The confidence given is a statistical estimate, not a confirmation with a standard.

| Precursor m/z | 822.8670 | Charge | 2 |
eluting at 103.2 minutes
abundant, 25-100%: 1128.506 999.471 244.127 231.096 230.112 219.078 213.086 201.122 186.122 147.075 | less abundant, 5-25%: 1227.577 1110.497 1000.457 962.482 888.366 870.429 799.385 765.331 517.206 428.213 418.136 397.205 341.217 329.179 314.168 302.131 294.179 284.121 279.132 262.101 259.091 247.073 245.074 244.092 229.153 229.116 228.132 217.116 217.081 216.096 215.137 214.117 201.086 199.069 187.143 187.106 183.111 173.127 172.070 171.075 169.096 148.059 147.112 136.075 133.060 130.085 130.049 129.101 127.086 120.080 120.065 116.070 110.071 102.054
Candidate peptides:
1) DMGNVEEAYNEVFK [99%]
Chemical formula: C71H105N17O26S; Precursor mass error: +3.5 ppm; Bonds covered: 8 of 13; Measured neutral mass: 1643.719 Da; Stretches of unproven order: D1-M2, G3-N4, Y9-V12
Assignments: 102.054 (Imm-E) | 120.080 (Imm-F) | 129.101 (y1-H2O) | 130.085 (y1-NH3) | 136.075 (Imm-Y) | 147.112 (y1) | 219.078 (a2) | 247.073 (b2) | 294.179 (y2) | 418.136 (b4) | 517.206 (b5) | 799.385 (y6) | 870.429 (y7) | 999.471 (y8) | 1110.497 (y9-H2O) | 1128.506 (y9) | 1227.577 (y10)

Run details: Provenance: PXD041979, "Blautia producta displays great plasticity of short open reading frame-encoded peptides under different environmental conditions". Organism: Blautia producta ATCC 27340 = DSM 2950. The sample: strain: DSM 2950; genome: CP039126; material: cells; time: exponential phase; medium: YCFA; extract: low-molecular-weight fraction, basic depletion (ACN/TEAB). Protease: trypsin. Precursors were fragmented using HCD.